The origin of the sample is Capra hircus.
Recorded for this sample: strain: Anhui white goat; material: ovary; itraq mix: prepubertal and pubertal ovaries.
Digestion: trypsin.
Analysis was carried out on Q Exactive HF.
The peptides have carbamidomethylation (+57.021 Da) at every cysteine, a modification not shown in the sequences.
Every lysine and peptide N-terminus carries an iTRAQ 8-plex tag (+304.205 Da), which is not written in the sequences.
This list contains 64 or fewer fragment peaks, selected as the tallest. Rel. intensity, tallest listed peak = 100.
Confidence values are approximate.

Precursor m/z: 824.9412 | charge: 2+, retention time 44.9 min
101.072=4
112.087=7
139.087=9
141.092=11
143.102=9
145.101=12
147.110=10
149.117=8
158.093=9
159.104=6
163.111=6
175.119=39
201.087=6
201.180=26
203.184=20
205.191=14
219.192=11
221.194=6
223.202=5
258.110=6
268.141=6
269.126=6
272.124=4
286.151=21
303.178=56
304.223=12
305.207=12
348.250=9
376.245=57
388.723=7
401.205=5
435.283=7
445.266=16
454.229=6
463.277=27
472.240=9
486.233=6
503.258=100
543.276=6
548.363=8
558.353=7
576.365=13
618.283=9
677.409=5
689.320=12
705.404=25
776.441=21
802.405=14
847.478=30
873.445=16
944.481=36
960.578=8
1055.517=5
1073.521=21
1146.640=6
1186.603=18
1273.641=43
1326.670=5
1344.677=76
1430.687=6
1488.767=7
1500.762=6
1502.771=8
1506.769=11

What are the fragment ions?
y1 +R = 175.119; y2 +Q = 303.178; y4 +AE = 503.258; y5 +D = 618.283; y6 +A = 689.320; y7 +I = 802.405; y8 +A = 873.445; y9 +A = 944.481; y10 +E = 1073.521; y11 +L = 1186.603; y12 +S = 1273.641; b1 +A = 376.245; b2 +S = 463.277; b3 +L = 576.365; b4 +E = 705.404; b5 +A = 776.441; b6 +A = 847.478; b7 +I = 960.578; b9 +AD = 1146.640; y1-NH3 = 158.093; y2-NH3 = 286.151; y4-NH3 = 486.233; y10-H2O = 1055.517; b2-H2O = 445.266; b3-H2O = 558.353; a1 = 348.250; a2 = 435.283; a3 = 548.363; a4 = 677.409; internal EA = 201.087; internal EQ = 258.110; internal EAA = 272.124; internal SLEA = 401.205; Imm-Q = 101.072; Imm-R-NH3 = 112.087

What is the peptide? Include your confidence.
ASLEAAIADAEQR
Confidence in the match: 0.99
Other possibilities: none close